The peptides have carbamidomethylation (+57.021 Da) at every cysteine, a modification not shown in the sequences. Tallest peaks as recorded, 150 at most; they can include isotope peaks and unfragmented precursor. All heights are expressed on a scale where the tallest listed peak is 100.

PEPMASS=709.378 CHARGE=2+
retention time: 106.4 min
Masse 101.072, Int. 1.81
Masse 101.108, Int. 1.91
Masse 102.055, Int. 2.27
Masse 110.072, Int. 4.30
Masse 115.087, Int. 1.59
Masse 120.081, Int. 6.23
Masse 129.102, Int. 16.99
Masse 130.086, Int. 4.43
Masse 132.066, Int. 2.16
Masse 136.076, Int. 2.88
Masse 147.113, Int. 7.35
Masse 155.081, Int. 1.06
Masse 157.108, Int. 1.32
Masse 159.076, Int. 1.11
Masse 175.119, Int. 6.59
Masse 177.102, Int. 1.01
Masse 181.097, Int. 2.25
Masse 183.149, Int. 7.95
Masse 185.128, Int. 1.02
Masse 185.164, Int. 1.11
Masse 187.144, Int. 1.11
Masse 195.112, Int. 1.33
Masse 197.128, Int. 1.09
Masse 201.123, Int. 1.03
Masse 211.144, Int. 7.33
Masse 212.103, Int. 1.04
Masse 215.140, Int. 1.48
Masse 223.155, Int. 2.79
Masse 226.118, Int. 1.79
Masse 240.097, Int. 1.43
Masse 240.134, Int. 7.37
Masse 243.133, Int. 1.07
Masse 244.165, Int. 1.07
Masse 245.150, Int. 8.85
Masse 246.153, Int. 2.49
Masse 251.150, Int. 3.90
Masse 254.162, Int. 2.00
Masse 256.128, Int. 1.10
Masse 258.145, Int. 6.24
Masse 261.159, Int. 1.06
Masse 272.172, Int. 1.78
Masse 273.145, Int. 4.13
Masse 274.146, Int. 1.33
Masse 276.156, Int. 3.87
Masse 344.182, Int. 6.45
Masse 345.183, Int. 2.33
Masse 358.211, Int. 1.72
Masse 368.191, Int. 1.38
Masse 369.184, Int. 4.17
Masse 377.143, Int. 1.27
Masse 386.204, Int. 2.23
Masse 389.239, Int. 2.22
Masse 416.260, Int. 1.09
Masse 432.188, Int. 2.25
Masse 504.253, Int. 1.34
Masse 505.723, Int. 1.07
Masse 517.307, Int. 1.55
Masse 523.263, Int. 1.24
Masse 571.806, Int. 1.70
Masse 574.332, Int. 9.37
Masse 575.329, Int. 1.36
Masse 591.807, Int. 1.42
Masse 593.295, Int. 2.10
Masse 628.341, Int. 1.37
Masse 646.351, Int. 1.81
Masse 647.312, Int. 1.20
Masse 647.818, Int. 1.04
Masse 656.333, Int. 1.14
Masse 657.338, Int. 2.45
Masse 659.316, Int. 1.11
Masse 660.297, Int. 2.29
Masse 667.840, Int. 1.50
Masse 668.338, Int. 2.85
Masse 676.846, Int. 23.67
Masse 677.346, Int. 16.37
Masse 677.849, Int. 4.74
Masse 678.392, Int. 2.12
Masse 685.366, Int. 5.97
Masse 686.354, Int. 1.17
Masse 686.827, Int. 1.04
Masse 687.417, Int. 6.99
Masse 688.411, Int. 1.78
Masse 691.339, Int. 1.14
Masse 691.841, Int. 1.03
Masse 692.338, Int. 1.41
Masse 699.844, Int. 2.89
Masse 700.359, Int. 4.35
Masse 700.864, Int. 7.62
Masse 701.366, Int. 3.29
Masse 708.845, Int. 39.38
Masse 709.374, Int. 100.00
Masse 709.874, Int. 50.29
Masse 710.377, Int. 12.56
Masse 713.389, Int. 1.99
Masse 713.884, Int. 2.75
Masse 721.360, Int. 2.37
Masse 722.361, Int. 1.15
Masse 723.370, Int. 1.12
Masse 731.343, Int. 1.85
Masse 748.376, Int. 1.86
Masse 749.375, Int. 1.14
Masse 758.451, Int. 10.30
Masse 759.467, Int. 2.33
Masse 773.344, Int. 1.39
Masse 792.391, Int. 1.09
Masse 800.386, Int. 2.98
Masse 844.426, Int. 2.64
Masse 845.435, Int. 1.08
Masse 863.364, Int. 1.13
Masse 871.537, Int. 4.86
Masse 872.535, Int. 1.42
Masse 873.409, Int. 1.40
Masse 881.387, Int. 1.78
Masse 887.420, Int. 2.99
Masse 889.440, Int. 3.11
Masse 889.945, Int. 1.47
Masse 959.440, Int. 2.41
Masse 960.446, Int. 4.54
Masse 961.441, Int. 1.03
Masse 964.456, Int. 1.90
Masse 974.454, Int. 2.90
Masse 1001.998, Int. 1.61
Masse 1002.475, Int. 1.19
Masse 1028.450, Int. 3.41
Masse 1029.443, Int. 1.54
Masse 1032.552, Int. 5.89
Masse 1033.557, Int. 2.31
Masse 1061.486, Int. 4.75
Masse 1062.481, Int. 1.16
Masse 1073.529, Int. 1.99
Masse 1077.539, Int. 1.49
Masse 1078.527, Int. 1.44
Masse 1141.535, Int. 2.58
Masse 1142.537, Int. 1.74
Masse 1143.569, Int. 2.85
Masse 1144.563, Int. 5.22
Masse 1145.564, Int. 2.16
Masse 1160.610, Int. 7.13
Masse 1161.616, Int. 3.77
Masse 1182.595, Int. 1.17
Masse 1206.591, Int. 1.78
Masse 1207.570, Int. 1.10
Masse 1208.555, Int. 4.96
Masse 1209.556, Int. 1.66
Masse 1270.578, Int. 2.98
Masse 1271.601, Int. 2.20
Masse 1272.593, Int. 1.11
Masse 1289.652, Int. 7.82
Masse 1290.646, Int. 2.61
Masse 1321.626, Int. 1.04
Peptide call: KEQ(+0.98)CLALGTQLR
Estimated confidence: possible, 50%
Also possible: none of these [possible, 50%]
Precursor neutral mass: 1416.741 Da
Assigned peaks: 709.37 -> prec++, 709.87 -> prec++ isotope, 710.38 -> prec++ 2nd isotope, 758.45 -> y7+, 574.33 -> y5+, 1289.65 -> y11+, 700.86 -> prec-NH3++, 240.13 -> b2-H2O+, 1160.61 -> y10+, 687.42 -> y6+, 175.12 -> y1+, 258.15 -> b2+, 871.54 -> y8+, 1161.62 -> y10+ isotope, 701.37 -> prec-NH3++ isotope, 1143.57 -> y10-NH3+, 844.43 -> b7+, 1290.65 -> y11+ isotope, 660.30 -> b5+, 102.06 -> E immonium, 101.11 -> a1+, 731.34 -> b6+, 101.07 -> Q immonium, 571.81 -> y10-H2O++, 517.31 -> y4+, 872.54 -> y8+ isotope, 157.11 -> y1-H2O+, 416.26 -> y3+, 845.44 -> b7+ isotope

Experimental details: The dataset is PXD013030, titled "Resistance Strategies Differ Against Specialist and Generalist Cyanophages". Conditions of this sample: organism: Synechococcus; treatment: cyanophage infection. enzyme=trypsin. The instrument was Q Exactive, and the fragmentation method was HCD.